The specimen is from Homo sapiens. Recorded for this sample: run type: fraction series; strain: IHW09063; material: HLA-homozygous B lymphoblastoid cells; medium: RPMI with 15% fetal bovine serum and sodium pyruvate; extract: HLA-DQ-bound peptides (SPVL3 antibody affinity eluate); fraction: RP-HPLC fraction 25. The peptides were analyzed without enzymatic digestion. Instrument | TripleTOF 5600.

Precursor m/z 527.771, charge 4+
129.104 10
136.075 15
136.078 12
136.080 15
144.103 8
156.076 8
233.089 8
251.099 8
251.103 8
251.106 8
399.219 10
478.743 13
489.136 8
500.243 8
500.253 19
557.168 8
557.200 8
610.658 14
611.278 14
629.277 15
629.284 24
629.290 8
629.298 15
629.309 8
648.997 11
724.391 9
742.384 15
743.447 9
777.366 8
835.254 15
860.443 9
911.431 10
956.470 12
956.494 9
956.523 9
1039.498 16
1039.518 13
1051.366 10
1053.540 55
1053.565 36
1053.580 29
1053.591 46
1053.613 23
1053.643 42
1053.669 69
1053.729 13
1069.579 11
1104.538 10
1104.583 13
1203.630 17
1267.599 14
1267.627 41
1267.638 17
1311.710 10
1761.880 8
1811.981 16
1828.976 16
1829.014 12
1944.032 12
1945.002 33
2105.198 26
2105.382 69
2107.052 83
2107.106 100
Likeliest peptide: YDEYLKQVIDVLETDKH (firm, 99%)
PTMs: none
Theoretical neutral mass: 2107.0474 Da
Matched intensity: 20%
Bond coverage: 9 of 16
Taxon: Homo sapiens
Neutral mass: 2107.055 Da
Stretches of unproven order: E3-V8, T14-K16
Explained peaks:
imm. Y	136.075
y1+	156.076
a2+	251.103
y8++	478.743
y4+	500.243
y15+++	610.658
y5-H2O+	611.278
y5+	629.290
y16+++	648.997
y6-H2O+	724.391
y6+	742.384
y8+	956.470
b8+	1039.518
y9+	1069.579
b10+	1267.627
y15-H2O+	1811.981
y16+	1945.002